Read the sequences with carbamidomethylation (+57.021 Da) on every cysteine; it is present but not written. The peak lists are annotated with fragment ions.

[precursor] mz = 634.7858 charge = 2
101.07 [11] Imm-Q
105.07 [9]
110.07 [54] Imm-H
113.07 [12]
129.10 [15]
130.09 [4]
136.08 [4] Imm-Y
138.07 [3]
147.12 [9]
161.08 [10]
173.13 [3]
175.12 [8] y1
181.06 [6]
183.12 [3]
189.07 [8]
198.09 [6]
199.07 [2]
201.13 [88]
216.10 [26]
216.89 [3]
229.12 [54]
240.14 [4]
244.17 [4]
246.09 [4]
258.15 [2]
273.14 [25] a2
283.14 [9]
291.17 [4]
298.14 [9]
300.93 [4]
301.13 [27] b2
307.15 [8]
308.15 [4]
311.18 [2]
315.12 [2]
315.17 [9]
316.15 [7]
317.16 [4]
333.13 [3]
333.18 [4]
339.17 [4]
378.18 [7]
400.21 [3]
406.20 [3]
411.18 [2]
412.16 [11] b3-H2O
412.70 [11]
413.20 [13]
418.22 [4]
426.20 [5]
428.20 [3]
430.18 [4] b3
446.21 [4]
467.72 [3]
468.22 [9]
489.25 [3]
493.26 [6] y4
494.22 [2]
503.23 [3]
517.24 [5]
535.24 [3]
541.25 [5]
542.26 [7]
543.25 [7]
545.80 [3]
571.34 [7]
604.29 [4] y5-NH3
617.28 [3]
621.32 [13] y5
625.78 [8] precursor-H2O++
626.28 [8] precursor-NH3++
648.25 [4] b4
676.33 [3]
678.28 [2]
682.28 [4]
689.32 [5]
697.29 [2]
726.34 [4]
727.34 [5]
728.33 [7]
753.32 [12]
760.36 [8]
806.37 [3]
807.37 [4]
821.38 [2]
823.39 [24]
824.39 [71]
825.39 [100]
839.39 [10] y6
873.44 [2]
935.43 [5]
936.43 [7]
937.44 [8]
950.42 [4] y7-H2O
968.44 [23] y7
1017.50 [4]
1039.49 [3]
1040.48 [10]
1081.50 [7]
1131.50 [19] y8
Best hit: HYEW(diox)QGFNR (confidence 90%)
Modifications: dioxidation on W4; Monoisotopic mass: 1267.5370 Da; Mass error: +15.8 ppm; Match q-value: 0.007; Precursor neutral mass: 1267.557 Da; Residues whose order the peaks leave open: G6-N8

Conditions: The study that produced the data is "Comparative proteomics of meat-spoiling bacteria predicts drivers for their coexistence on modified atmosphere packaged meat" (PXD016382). Sample conditions: material: bacterial cells; medium: meat simulation medium; time: exponential growth phase. The peptides come from proteins digested with trypsin. Measured on Q Exactive HF-X (HCD).